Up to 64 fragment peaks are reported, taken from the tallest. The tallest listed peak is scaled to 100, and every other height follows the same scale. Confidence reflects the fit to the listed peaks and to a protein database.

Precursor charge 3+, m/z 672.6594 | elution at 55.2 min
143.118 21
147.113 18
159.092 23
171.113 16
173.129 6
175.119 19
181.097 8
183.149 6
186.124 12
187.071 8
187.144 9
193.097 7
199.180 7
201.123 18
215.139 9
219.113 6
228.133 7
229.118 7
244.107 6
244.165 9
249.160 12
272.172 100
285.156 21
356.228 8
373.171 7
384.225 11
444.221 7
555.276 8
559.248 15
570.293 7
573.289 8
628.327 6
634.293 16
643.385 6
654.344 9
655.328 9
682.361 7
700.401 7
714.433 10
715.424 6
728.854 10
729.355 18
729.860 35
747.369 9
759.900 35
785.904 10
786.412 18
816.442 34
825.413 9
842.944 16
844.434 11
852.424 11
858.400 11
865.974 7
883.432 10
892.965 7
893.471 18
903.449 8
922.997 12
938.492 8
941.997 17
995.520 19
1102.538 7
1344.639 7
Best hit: DLLTHTSGIGYGEIDGDPR
Confidence in the match: 0.98
Formula: C86H134N24O32 | Monoisotopic mass: 2014.9596 Da | Precursor error: -1.6 ppm | Explained intensity: 29% | Precursor neutral mass: 2014.956 Da
Matched peaks:
* 175.119 = y1
* 272.172 = y2
* 444.221 = y4
* 559.248 = y5
* 858.400 = y8
* 229.118 = b2
* 825.413 = b8
* 938.492 = b9
* 995.520 = b10
* 1344.639 = b13
* 729.355 = b14++
* 201.123 = a2
* 228.133 = GIG internal

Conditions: The sample was obtained from Maribacter sp. MAR_2009_72. Cells pelleted, bead-beating lysis, short SDS-PAGE run, in-gel trypsin digestion, C18 desalting; EASY-nLC 1200 with self-packed C18 column, 85 min gradient, Q Exactive HF data-dependent top 15 acquisition, label-free quantification. Sample details: strain: MAR_2009_72 (DSM 29384); material: cells; medium: HaHa_100V with 0.3 g/L casamino acids; treatment: galactose; dose: 2 g/L; time: harvest at OD600 0.25. Digestion protease: trypsin. Tandem mass spectra were obtained on Q Exactive HF by means of HCD fragmentation.